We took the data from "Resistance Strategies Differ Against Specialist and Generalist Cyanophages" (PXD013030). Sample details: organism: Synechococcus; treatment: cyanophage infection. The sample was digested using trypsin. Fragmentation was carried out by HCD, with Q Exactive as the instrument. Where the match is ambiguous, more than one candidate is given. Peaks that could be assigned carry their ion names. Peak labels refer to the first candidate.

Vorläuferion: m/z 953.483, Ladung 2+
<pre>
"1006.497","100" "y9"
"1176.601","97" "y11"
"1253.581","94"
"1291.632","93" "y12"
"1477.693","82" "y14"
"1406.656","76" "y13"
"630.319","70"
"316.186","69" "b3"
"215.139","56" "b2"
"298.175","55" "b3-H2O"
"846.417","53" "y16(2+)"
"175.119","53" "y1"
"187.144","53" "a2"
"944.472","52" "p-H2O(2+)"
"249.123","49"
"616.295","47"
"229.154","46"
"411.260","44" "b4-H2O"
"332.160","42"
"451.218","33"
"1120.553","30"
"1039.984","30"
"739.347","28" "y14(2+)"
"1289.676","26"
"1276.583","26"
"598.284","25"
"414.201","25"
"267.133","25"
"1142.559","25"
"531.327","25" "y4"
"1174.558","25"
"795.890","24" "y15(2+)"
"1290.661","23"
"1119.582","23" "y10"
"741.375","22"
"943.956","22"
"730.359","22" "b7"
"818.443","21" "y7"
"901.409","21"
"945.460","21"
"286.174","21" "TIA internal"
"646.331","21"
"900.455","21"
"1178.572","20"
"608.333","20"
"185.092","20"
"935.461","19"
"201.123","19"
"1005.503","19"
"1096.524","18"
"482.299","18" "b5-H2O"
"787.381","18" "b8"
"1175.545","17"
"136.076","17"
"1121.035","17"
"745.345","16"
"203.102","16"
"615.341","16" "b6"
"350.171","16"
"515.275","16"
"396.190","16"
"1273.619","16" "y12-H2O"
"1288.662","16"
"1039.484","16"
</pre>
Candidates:
1) TLTIADN(+0.98)GIGMTADEVKR (0.99)
Modified residues: deamidation on N7
Share of listed intensity explained: 51%
Bond coverage: 11 of 17
Neutral mass: 1904.951 Da
Order not shown by the fragments: T1-L2, G10-M11, T12-D14, E15-K17